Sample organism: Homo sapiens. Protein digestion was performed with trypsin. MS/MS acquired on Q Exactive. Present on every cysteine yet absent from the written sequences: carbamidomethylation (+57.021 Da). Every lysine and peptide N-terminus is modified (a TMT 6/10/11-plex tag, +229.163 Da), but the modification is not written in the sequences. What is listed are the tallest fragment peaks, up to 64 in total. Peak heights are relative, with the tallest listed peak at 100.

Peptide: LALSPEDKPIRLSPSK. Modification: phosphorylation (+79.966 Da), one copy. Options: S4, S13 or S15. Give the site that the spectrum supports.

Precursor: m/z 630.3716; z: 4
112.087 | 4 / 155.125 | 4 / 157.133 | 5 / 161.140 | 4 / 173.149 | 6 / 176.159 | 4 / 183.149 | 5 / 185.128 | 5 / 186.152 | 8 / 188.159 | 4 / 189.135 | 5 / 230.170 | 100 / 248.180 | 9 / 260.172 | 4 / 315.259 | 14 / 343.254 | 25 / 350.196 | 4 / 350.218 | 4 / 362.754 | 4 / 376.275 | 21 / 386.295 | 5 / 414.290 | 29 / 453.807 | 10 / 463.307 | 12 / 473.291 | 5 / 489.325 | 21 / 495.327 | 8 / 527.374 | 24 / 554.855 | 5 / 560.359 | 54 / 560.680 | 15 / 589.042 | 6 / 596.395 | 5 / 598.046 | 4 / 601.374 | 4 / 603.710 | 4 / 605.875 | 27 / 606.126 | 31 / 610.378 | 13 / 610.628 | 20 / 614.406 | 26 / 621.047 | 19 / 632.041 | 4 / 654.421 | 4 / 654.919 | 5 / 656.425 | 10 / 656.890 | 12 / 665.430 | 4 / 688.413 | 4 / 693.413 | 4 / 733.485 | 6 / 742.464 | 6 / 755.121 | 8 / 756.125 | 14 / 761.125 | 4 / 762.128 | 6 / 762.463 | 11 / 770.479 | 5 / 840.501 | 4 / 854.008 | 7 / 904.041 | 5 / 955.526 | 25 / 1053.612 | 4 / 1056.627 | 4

y2 at 463.307 and y3 at 560.359: consistent with S13, not with S15. The evidence from b4 at 614.406, b8^2 at 656.890 and b7 at 955.526 fits S13 and not S4. The modification is on S13: LALSPEDKPIRLS[+79.9663]PSK.

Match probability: 99%
Peaks accounted for:
230.170  whole tag
560.359  y3
606.126  precursor-H3PO4^4 13C
414.290  b2
605.875  precursor-H3PO4^4
614.406  b4
955.526  b7
343.254  b1
527.374  b3
376.275  y1
315.259  a1
656.890  b8^2
463.307  y2
742.464  y5-H3PO4
733.485  y9-H3PO4^2
386.295  a2
554.855  y8-H3PO4^2
904.041  y12-H3PO4^2
157.133  AL-CO internal
473.291  DK internal
596.395  b4-H2O
185.128  AL internal
840.501  b6
112.087  immonium R-NH3